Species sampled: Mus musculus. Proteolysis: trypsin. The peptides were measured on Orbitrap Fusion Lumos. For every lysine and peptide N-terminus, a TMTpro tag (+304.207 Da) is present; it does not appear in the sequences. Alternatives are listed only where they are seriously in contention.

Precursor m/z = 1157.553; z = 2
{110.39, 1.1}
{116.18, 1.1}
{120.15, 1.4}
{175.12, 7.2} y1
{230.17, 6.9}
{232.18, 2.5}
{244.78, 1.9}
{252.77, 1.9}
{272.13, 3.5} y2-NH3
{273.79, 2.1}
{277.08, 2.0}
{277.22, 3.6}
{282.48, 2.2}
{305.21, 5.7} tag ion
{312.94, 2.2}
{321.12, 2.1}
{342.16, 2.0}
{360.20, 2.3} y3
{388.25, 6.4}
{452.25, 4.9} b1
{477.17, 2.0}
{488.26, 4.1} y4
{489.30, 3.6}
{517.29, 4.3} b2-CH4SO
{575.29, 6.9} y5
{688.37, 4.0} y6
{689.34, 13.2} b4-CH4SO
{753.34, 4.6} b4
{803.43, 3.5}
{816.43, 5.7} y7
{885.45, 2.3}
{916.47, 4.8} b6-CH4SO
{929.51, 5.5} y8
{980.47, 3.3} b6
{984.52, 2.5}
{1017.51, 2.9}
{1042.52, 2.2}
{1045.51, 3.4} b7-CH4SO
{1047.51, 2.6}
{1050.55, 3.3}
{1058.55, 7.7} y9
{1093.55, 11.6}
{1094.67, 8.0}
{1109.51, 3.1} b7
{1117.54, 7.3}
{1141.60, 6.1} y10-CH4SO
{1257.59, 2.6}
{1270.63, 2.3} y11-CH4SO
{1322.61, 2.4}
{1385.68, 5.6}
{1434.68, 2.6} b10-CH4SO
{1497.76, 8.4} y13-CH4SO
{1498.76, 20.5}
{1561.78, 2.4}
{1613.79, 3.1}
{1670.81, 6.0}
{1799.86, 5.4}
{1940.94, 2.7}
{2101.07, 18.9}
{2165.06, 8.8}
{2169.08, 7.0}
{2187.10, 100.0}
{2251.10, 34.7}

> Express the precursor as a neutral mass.
2313.091 Da [(m/z − 1.00728) × 2].

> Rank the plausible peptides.
M[Oxidation]EGDLNEM[Oxidation]EIQLSQANR
Match probability: 0.99